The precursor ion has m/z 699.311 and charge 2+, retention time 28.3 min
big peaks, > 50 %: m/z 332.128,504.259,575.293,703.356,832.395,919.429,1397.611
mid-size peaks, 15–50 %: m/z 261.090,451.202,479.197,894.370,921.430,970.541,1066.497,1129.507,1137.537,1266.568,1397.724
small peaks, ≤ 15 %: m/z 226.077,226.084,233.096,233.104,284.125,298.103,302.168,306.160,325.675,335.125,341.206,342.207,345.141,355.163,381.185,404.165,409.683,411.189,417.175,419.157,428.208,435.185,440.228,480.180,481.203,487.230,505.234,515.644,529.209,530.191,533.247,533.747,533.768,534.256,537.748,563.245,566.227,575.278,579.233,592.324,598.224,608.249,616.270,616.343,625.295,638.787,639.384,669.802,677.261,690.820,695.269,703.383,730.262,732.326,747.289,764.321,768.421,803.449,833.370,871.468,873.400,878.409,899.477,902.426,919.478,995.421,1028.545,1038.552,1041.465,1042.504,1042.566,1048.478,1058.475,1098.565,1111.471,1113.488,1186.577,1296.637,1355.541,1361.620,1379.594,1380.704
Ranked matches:
- MEAFSEQAPTMR | 99%
Monoisotopic mass: 1396.6115 Da; Matched intensity: 58%; Cleavages seen: 9 of 11; Protein: histidine kinase (CCNA_01814, A0A0H3C7H1); Protein's organism: Caulobacter vibrioides; Precursor neutral mass: 1396.607 Da; Residues the ladder does not order: P9-T10, M11-R12
Fragment ions: a2 233.096; b2 261.090; y2 306.160; b3 332.128; int(SEQ) 345.141; int(EAFS) 435.185; a4 451.202; b4 479.197; y4-17 487.230; y4 504.259; y9^2 533.747; b5 566.227; y5 575.293; b6-18 677.261; b6 695.269; y6 703.356; y7 832.395; b8 894.370; y8 919.429; y9-18 1048.478; y9 1066.497; y10 1137.537; y11 1266.568; precursor 1397.611

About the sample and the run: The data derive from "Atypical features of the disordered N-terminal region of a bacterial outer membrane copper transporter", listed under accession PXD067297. The sample derives from Caulobacter vibrioides NA1000. The sample: strain: NA1000; medium: PYE. The proteins had been digested by trypsin. Instrument: timsTOF Pro.